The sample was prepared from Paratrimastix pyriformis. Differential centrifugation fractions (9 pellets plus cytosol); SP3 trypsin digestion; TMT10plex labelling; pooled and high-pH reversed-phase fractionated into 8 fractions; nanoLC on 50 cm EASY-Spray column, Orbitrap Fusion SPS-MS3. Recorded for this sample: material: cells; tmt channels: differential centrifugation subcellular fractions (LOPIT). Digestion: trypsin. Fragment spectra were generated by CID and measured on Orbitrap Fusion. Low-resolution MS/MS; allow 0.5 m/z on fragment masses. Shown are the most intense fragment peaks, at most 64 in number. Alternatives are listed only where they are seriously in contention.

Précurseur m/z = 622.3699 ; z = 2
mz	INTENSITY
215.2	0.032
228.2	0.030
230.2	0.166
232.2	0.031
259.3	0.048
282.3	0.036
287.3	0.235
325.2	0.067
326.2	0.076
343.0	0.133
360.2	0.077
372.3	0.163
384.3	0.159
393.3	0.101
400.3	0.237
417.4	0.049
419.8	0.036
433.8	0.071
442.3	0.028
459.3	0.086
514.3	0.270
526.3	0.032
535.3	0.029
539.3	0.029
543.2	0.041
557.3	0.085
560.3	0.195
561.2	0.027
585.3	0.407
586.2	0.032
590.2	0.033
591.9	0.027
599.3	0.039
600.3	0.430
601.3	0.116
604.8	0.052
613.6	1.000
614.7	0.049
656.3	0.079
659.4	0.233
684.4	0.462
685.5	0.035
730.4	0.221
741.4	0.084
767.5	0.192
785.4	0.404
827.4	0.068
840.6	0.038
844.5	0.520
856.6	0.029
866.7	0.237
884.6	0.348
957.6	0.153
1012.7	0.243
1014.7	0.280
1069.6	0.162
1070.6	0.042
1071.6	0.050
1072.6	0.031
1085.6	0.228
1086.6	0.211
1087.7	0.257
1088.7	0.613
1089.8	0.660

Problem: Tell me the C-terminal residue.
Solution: Residue: arginine (R).

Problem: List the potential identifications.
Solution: (tmt)-GINAVTVQGR 0.99

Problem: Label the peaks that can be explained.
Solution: 613.6 (p-H2O++), 844.5 (y8), 684.4 (b5), 585.3 (b4), 785.4 (b6), 884.6 (b7), 514.3 (b3), 1012.7 (b8), 400.3 (b2), 287.3 (b1), 659.4 (y6), 730.4 (y7), 560.3 (y5), 767.5 (b6-H2O), 372.3 (a2), 1069.6 (b9), 957.6 (y9), 459.3 (y4), 557.3 (a4), 360.2 (y3), 827.4 (y8-NH3), 259.3 (a1), 1070.6 (b9 isotope), 543.2 (y5-NH3), 685.5 (b5 isotope), 215.2 (y2-NH3), 586.2 (b4 isotope), 232.2 (y2), 561.2 (y5 isotope)

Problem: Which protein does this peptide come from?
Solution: Leucine-rich repeat and WD repeat-containing protein 1 (PAPYR_3887, A0ABQ8UNY5), residues 51 to 60.

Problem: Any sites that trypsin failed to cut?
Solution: None were missed.